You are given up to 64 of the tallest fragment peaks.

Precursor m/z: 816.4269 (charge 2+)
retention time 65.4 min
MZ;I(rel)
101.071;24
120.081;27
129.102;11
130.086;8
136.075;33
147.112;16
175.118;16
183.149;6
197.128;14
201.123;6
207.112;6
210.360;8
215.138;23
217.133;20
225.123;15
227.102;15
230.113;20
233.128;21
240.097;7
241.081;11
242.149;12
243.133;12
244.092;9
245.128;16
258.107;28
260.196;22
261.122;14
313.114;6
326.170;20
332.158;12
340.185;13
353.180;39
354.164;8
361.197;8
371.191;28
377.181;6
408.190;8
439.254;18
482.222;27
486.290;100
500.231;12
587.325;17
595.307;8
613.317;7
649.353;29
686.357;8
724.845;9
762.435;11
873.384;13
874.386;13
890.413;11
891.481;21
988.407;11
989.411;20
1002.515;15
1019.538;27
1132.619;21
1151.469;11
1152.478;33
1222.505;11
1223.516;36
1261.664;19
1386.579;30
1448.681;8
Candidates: {"ELQELQELYPEIK": "firm, 99%"}
PTMs: none
Theoretical neutral mass: 1630.8454 Da
Precursor mass error: -3.8 ppm
Bonds covered: 10 of 12
Ion assignments: y4 = 486.290 | b3-H2O = 353.180 | imm Y = 136.075 | y5 = 649.353 | b3 = 371.191 | internal QE = 258.107 | b4-H2O = 482.222 | y8 = 1019.538 | imm Q = 101.071 | a2 = 215.138 | y2 = 260.196 | y9 = 1132.619 | y7 = 891.481 | internal YP-CO = 233.128 | internal QE-CO = 230.113 | y10 = 1261.664 | y1 = 147.112 | internal PE = 227.102 | y8-NH3 = 1002.515 | b2-H2O = 225.123 | internal YP = 261.122 | internal PEI = 340.185 | internal LQ = 242.149 | b4 = 500.231 | b2 = 243.133 | y1-H2O = 129.102 | y6 = 762.435 | b5-H2O = 595.307 | b3-NH3 = 354.164 | y11-H2O++ = 686.357 | y1-NH3 = 130.086 | internal QE-H2O = 240.097 | b5 = 613.317
Likely co-fragmented peptide: FPYAYDYYGEWR (2+), giving y1 = 175.118 | b2 = 245.128 | y2 = 361.197 | b3 = 408.190 | y6 = 873.384 | y7 = 988.407 | y8 = 1151.469 | y9 = 1222.505

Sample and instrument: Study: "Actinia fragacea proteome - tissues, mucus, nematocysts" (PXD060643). This sample is of Actinia fragacea origin. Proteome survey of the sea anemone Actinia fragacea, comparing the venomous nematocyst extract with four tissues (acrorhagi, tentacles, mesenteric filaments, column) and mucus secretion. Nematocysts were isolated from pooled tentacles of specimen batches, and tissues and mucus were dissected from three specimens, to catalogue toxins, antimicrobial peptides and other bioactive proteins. Recorded for this sample: material: nematocysts; extract: SDT buffer protein extract, trypsin digest. Digestion protease: trypsin. MS/MS acquired on Q Exactive HF.